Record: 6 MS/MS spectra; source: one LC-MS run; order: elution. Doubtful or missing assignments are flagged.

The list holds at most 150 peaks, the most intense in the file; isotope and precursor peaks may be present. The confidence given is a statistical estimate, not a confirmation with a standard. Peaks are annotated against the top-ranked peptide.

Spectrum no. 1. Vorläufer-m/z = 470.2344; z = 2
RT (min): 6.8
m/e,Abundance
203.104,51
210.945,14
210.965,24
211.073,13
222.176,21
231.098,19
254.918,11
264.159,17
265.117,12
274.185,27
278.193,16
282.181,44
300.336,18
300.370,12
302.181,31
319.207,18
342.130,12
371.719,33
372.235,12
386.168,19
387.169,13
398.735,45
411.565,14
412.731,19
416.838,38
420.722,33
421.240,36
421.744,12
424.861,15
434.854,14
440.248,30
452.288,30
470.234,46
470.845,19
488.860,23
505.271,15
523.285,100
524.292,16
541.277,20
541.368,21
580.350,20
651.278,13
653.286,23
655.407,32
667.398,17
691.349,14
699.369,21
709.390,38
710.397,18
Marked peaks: y2 (222.18), y4 (440.25), b2 (319.21), y5-H3PO4 (523.29), y6-H3PO4 (655.41), b2-NH3 (302.18), b6-H3PO4 (691.35), b6-H2O++ (386.17), parent-H3PO4++ (421.24), parent++ (470.23), parent-H3PO4++ isotope (421.74), y5-H3PO4 isotope (524.29)
Top hit: WK(+4.03)T(+79.97)MSAK(+4.03) (prob. 85%); else WK(+4.03)TMS(+79.97)AK(+4.03) (prob. 15%)
Modified residues: a SILAC label on K2, phosphorylation on T3 and a SILAC label on K7
Matched intensity: 32%
Precursor neutral mass: 938.454 Da

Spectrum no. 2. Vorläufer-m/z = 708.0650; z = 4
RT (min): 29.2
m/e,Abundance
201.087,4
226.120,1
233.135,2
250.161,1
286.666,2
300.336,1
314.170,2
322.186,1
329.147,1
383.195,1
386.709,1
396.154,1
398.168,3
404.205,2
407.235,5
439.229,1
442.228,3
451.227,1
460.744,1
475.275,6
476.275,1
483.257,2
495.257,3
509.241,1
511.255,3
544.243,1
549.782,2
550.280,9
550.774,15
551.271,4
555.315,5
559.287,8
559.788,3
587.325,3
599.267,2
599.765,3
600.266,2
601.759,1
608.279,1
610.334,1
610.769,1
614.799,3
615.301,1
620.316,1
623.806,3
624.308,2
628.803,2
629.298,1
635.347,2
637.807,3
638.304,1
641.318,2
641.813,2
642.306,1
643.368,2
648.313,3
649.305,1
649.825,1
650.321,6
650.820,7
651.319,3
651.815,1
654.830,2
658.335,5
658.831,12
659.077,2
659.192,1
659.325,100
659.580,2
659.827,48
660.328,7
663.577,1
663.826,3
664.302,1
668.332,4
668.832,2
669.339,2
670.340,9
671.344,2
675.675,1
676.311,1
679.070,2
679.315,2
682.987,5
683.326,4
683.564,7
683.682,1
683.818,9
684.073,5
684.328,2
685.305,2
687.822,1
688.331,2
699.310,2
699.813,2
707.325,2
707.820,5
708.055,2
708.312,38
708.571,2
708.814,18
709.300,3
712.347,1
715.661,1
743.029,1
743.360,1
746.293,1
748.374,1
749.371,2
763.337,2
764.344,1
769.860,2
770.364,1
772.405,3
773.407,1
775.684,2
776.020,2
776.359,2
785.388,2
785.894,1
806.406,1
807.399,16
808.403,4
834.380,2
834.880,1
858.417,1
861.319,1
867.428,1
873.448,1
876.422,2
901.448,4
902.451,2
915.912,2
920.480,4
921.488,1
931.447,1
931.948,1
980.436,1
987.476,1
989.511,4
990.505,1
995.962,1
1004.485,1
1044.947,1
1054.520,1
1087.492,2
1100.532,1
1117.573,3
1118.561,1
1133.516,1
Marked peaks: y3 (407.24), y5 (685.31), b2 (250.16), b4 (475.28), b5++ (286.67), b6 (643.37), b6++ (322.19), b7 (772.41), b7++ (386.71), b8 (901.45), b8++ (451.23), b17+++ (715.66), y5-H3PO4 (587.33), y10-H3PO4++ (654.83), y11-H3PO4++ (712.35), y12-H3PO4++ (769.86), y13-H3PO4++ (834.38), y14-H3PO4++ (915.91), y15-H3PO4++ (980.44), y16-H3PO4++ (1044.95), b2-NH3 (233.14), b8-H2O++ (442.23), parent-H3PO4++++ (683.56), b4 isotope (476.28), parent-H3PO4++++ isotope (683.82), parent-H3PO4++++ 2nd isotope (684.07), parent-H3PO4++++ 3rd isotope (684.33), y12-H3PO4++ isotope (770.36), b7 isotope (773.41), y13-H3PO4++ isotope (834.88), b8 isotope (902.45)
Top hit: SR(+6.02)PQPAEEYEDDTER(+6.02)R(+6.02)S(+79.97)PT(+79.97)PER(+6.02) (prob. 70%); else SR(+6.02)PQPAEEYEDDT(+79.97)ER(+6.02)R(+6.02)SPT(+79.97)PER(+6.02) (prob. 15%)
Protein's organism: Homo sapiens
Precursor neutral mass: 2828.231 Da

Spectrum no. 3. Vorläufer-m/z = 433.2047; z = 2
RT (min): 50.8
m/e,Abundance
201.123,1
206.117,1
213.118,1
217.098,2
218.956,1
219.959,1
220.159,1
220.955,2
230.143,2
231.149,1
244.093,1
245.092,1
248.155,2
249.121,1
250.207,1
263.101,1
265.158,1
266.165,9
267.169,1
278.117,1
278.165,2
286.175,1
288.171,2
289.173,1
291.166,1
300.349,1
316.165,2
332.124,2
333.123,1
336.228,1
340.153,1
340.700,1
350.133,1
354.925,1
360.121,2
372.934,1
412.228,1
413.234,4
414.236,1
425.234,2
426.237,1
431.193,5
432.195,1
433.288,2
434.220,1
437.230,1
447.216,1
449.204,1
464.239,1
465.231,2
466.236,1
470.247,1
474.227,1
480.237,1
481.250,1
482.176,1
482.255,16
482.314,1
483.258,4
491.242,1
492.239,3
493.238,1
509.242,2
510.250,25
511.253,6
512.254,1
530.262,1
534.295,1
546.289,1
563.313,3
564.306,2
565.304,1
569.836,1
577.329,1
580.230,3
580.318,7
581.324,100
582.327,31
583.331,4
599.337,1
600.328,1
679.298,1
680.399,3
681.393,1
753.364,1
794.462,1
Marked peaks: y2 (266.17), y3 (413.23), y4 (580.23), y5 (679.30), y5++ (340.15), b3 (286.18), y2-H2O (248.16), y4-H3PO4 (482.26), y5-H3PO4 (581.32), y5-H3PO4++ (291.17), y6-H3PO4++ (340.70), internal FD (263.10), y2 isotope (267.17), y3 isotope (414.24), y4-H3PO4 isotope (483.26), y5-H3PO4 isotope (582.33), y5-H3PO4 2nd isotope (583.33)
Top hit: SVVS(+79.97)FDK(+4.03) (prob. 99%)
Modified residues: phosphorylation on S4 and a SILAC label on K7
Matched intensity: 62%
Protein's organism: Homo sapiens
Precursor neutral mass: 864.395 Da

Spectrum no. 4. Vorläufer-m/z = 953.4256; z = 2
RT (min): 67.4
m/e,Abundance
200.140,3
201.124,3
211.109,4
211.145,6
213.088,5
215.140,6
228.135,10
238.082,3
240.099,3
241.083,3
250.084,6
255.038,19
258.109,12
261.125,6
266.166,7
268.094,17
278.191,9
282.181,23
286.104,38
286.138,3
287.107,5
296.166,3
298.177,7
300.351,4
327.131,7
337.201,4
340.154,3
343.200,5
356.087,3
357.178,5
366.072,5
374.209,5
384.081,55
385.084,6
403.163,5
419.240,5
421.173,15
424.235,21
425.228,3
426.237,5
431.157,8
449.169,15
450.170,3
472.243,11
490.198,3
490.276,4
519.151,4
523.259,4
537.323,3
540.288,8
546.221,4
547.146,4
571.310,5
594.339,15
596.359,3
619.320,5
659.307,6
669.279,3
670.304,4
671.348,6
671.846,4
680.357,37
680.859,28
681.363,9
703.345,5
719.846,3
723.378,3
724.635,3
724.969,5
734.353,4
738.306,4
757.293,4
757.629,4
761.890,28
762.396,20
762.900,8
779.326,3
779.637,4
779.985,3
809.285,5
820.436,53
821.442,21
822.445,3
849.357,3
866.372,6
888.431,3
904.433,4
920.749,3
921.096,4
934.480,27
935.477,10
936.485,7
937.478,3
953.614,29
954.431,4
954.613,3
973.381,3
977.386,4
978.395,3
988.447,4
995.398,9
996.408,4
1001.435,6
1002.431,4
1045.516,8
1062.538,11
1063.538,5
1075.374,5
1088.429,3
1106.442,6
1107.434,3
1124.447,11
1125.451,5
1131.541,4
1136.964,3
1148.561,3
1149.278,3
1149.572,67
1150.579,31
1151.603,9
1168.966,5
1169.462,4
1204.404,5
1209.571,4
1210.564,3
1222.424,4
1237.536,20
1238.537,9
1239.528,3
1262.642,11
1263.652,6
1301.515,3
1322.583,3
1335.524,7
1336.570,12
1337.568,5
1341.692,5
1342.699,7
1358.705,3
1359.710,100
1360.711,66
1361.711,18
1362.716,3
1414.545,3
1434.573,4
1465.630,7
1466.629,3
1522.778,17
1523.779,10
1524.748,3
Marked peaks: y2 (266.17), y3 (337.20), y4 (424.24), y5 (537.32), y6 (594.34), y7 (723.38), y8 (820.44), y9 (934.48), y10 (1062.54), y11 (1149.57), y13 (1359.71), y13++ (680.36), y14 (1522.78), y14++ (761.89), b2 (255.04), b3 (384.08), b4 (547.15), y10-NH3 (1045.52), y10-NH3++ (523.26), y13-H2O (1341.69), y13-H2O++ (671.35), b3-H3PO4 (286.10), b3-H2O (366.07), b4-H3PO4 (449.17), b5-H3PO4 (546.22), b6-H3PO4 (659.31), b9-H3PO4 (988.45), a3 (356.09), a4 (519.15), parent-H3PO4++ (904.43), internal IS (201.12), internal PI (211.15), internal YP (261.13), internal PIS (298.18), internal YPI (374.21), internal PISQ (426.24), b3-H3PO4 isotope (287.11), b3 isotope (385.08), b4-H3PO4 isotope (450.17), y13-H2O++ isotope (671.85), y13++ isotope (680.86), y13++ 2nd isotope (681.36), y14++ isotope (762.40), y14++ 2nd isotope (762.90), y8 isotope (821.44), y8 2nd isotope (822.45), y9 isotope (935.48), y9 2nd isotope (936.49), y10 isotope (1063.54), y11 isotope (1150.58), y13-H2O isotope (1342.70), y13 isotope (1360.71), y13 2nd isotope (1361.71), y13 3rd isotope (1362.72), y14 isotope (1523.78)
Top hit: S(+79.97)SEYPISQNPEGLSADK(+4.03) (prob. 55%); else SS(+79.97)EYPISQNPEGLSADK(+4.03) (prob. 40%)
Protein's organism: Homo sapiens
Precursor neutral mass: 1904.837 Da

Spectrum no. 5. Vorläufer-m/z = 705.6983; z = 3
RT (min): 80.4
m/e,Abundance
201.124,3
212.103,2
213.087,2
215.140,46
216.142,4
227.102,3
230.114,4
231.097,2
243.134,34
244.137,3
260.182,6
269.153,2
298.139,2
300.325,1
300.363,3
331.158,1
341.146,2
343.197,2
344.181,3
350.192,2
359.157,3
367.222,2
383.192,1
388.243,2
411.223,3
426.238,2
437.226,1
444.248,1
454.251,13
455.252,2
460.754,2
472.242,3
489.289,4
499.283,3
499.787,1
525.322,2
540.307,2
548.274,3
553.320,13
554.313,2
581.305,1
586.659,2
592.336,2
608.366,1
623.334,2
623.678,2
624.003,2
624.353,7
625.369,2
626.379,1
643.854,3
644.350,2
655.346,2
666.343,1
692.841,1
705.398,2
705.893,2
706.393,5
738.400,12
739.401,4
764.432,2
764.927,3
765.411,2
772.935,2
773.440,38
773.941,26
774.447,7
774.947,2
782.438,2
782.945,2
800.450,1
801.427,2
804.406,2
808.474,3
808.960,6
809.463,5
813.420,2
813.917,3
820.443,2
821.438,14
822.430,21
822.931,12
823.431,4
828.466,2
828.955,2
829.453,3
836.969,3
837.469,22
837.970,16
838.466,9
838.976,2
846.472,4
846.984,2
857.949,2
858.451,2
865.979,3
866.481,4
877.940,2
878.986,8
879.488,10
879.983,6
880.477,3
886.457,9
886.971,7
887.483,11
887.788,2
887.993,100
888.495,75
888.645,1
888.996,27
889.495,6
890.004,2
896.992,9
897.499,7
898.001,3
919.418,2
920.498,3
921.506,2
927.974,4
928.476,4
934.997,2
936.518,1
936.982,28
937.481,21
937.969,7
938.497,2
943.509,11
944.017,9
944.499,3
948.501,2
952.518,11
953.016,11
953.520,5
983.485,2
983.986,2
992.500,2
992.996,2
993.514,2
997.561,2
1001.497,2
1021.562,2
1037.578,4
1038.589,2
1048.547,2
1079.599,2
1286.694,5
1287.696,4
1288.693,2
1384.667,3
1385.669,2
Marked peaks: y2 (367.22), y3 (454.25), y4 (553.32), y5 (624.35), y6 (738.40), y7 (919.42), y12 (1384.67), y12++ (692.84), y14++ (822.43), y15++ (857.95), y16++ (886.46), y17++ (936.98), y18++ (1001.50), b2 (243.13), b3 (344.18), b5 (472.24), b8 (828.47), y2-NH3 (350.19), y3-NH3 (437.23), y7-H3PO4 (821.44), y7-H3PO4++ (411.22), y8-H3PO4 (920.50), y8-H3PO4++ (460.75), y9-H3PO4 (1021.56), y12-H3PO4 (1286.69), y12-H3PO4++ (643.85), y14-H3PO4++ (773.44), y14-H2O++ (813.42), y14-NH3++ (813.92), y15-H3PO4++ (808.96), y16-H3PO4++ (837.47), y16-NH3++ (877.94), y17-H3PO4++ (887.99), y17-H2O++ (927.97), y18-H3PO4++ (952.52), y18-H2O++ (992.50), b4-H2O (383.19), b11-H2O (1079.60), b11-H2O++ (540.31), b16-H3PO4++ (782.44), a2 (215.14), a5 (444.25), internal TV (201.12), internal TGA-H2O (212.10), internal ET-H2O (213.09), internal TGA (230.11), internal ET (231.10), internal PR(+6.02) (260.18), internal ETGA (359.16), internal GAPR(+6.02) (388.24), internal PR(+6.02)PPA (525.32), a2 isotope (216.14), b2 isotope (244.14), y3 isotope (455.25), y12-H3PO4++ isotope (644.35), y6 isotope (739.40), y14-H3PO4++ isotope (773.94), y14-H3PO4++ 2nd isotope (774.45), y14-H3PO4++ 3rd isotope (774.95), b16-H3PO4++ isotope (782.95), y15-H3PO4++ isotope (809.46), y14++ isotope (822.93), y14++ 2nd isotope (823.43), y16-H3PO4++ isotope (837.97), y16-H3PO4++ 2nd isotope (838.47), y16-H3PO4++ 3rd isotope (838.98), y15++ isotope (858.45), y17-H3PO4++ isotope (888.50), y17-H3PO4++ 2nd isotope (889.00), y17-H3PO4++ 3rd isotope (889.50), y8-H3PO4 isotope (921.51), y17-H2O++ isotope (928.48), y17++ isotope (937.48), y18-H3PO4++ isotope (953.02), y18-H3PO4++ 2nd isotope (953.52), y18-H2O++ isotope (993.00), y12-H3PO4 isotope (1287.70), y12-H3PO4 2nd isotope (1288.69), y12 isotope (1385.67)
Top hit: LETGAPR(+6.02)PPATVT(+79.97)NAVSWR(+6.02) (prob. 98%)
Modified residues: a heavy SILAC label on R7, phosphorylation on T13 and a heavy SILAC label on R19
Matched intensity: 77%
Protein's organism: Homo sapiens
Precursor neutral mass: 2114.073 Da

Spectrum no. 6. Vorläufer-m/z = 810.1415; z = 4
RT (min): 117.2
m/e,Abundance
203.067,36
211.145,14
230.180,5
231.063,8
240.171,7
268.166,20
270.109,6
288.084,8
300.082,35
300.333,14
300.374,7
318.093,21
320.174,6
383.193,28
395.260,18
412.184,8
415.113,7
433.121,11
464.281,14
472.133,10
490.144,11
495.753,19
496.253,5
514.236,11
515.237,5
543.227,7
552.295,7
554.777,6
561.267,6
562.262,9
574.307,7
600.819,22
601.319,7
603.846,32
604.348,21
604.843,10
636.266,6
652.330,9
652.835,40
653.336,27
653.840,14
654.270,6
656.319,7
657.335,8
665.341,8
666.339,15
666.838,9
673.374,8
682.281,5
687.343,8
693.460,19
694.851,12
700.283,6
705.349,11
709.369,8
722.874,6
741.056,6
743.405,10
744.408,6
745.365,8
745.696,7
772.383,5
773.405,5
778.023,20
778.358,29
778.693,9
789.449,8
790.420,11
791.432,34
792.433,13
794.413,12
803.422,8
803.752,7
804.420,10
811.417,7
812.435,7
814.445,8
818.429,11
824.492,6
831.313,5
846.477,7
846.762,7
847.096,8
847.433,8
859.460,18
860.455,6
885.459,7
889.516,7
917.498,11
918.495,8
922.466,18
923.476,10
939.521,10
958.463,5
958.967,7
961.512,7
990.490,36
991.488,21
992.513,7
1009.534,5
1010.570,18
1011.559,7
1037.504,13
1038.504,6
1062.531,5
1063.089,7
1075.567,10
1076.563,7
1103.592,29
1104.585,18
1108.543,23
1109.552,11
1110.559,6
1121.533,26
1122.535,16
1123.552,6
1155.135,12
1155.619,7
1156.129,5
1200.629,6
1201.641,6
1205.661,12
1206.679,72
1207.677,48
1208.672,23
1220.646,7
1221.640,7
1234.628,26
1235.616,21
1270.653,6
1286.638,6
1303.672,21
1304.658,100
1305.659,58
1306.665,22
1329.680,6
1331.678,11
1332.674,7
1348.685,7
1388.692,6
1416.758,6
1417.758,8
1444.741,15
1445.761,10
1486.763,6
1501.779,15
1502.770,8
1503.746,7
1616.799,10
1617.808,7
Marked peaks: y3 (395.26), y4 (562.26), y6 (791.43), y7 (922.47), y8 (1037.50), y9 (1108.54), y9++ (554.78), y11 (1304.66), y11++ (652.84), y12 (1417.76), y12++ (709.37), y19+++ (741.06), y21+++ (846.76), b2 (203.07), b3 (318.09), b4 (433.12), b5 (490.14), b7 (700.28), b8 (831.31), y4-H3PO4 (464.28), y6-H3PO4 (693.46), y7-H3PO4 (824.49), y8-H3PO4 (939.52), y9-H3PO4 (1010.57), y11-H3PO4 (1206.68), y11-H2O (1286.64), y11-H3PO4++ (603.85), y20-H3PO4++ (1155.14), y21-H3PO4++ (1220.65), b3-H2O (300.08), b4-H2O (415.11), b5-H2O (472.13), b7-H2O (682.28), internal PI (211.15), internal PK(+4.03) (230.18), internal DD (231.06), internal GPI (268.17), internal DGP (270.11), internal DDG (288.08), internal DGPI (383.19), internal PGEQ (412.18), internal PVADM (514.24), internal PGEQM (543.23), internal PVADM isotope (515.24), y11-H3PO4++ isotope (604.35), y11++ isotope (653.34), y11++ 2nd isotope (653.84), y6 isotope (792.43), y21+++ isotope (847.10), y21+++ 2nd isotope (847.43), y7 isotope (923.48), y8 isotope (1038.50), y9 isotope (1109.55), y9 2nd isotope (1110.56), y11-H3PO4 isotope (1207.68), y11-H3PO4 2nd isotope (1208.67), y11 isotope (1305.66), y11 2nd isotope (1306.67)
Top hit: DSDDGPIMWVR(+6.02)PGEQMIPVADMPK(+4.03)S(+79.97)PFK(+4.03) (prob. 99%)
Modified residues: a heavy SILAC label on R11, a SILAC label on K24, phosphorylation on S25 and a SILAC label on K28
Matched intensity: 52%
Protein's organism: Homo sapiens
Precursor neutral mass: 3236.537 Da

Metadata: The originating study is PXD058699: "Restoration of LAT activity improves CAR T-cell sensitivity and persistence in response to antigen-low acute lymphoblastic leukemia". Sample: Homo sapiens. Experimental condition: strain: Jurkat (CD22BBz CAR clone) co-incubated with NALM6; material: cells; time: 15 min co-incubation; extract: phosphopeptides (TiO2 and Fe-NTA enrichment); fraction: high pH fraction 6. Cleaved with trypsin. The peptide ions were fragmented by HCD; the mass spectrometer was Q Exactive HF-X.